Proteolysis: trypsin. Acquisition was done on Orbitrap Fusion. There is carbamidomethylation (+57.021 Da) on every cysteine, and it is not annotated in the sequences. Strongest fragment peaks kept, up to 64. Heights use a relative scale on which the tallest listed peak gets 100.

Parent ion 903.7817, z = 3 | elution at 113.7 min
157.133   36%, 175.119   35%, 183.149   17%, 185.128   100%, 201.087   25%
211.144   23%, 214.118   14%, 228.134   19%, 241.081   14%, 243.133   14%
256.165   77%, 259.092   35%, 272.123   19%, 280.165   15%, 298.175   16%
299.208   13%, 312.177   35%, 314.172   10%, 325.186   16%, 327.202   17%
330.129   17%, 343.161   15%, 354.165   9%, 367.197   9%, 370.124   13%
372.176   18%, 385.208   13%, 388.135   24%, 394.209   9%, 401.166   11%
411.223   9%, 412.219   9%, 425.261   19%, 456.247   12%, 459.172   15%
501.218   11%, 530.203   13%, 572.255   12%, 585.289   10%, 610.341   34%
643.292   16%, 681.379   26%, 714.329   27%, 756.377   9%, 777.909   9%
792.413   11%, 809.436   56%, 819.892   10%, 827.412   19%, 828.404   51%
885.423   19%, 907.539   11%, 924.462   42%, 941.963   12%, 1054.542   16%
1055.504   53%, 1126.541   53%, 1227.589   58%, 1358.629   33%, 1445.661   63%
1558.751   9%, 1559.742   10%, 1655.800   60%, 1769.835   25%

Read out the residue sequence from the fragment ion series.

Taking the precursor at m/z 903.7817 with its charge of 3+, we get a neutral mass of 2708.323 Da.

Reading from the C-terminal end, the y series starts at water plus a proton (19.018):
y1 175.119: +156.101 = R
y2 312.177: +137.058 = H
y3 425.261: +113.084 = L/I
y5 610.341: +185.080 = a gap, perhaps A + N, or G + Q
y6 681.379: +71.038 = A
y7 809.436: +128.057 = Q
y8 924.462: +115.026 = D
y9 1055.504: +131.042 = M
y10 1126.541: +71.037 = A
y11 1227.589: +101.048 = T
y12 1358.629: +131.040 = M
y13 1445.661: +87.032 = S
y14 1558.751: +113.090 = L/I
y15 1655.800: +97.049 = P
y16 1769.835: +114.035 = N
Step from the final y ion to the whole peptide (MH+): 939.50 = an unassigned stretch

The b series is read from the N-terminus and starts from a proton (1.007):
b2 185.128: +184.121 = a gap, perhaps A + L/I
b3 256.165: +71.037 = A
b4 327.202: +71.037 = A
b5 456.247: +129.045 = E
b6 585.289: +129.042 = E
b7 714.329: +129.040 = E
b8 827.412: +113.083 = L/I
b10 1054.542: +227.130 = a gap, perhaps A + R, or L/I + N, or Q + V

Across the two ladders, b 827.412 to the complement of y 1769.835: 113.09 = L/I

The steps fix (184.121 Da)AAEEELLNPLSMTAMDQA(185.080 Da)LHR, where a mass stands for residues that they leave open. Any L could be I.

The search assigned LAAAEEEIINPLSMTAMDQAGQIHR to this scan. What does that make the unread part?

184.121 Da is LA, whose residues add up to 184.121.
185.080 Da is GQ, whose residues add up to 185.080.
Peptide mass: 2708.326 Da (calculated).

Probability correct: 99%
Peaks accounted for:
  185.128 b2
  256.165 b3
  1445.661 y13
  1655.800 y15
  1227.589 y11
  809.436 y7
  1055.504 y9
  1126.541 y10
  828.404 y15²⁺
  924.462 y8
  157.133 a2
  312.177 y2
  259.092 internal EE
  175.119 y1
  610.341 y5
  1358.629 y12
  714.329 b7
  681.379 y6
  201.087 internal AE
  1769.835 y16
  388.135 internal EEE
  211.144 internal PL
  228.134 internal IN
  885.423 y16²⁺
  425.261 y3
  827.412 b8
  272.123 internal AAE
  372.176 internal EEI
  183.149 internal PL-CO
  327.202 b4
  330.129 internal AEE
  1054.542 b10
  325.186 internal INP
  298.175 internal PLS
  280.165 internal PLS-H2O
  343.161 internal AAAE
  459.172 internal AEEE
  214.118 internal AAA
  243.133 internal EI
  241.081 internal EE-H2O
  299.208 a4
  370.124 internal EEE-H2O
  941.963 y17²⁺
  456.247 b5
  401.166 internal AAEE
  792.413 y7-NH3
  501.218 internal EEEI
  1559.742 y14 M+1
  819.892 y15-NH3²⁺
  585.289 b6
  1558.751 y14
  412.219 internal NPLS
  354.165 internal EEI-H2O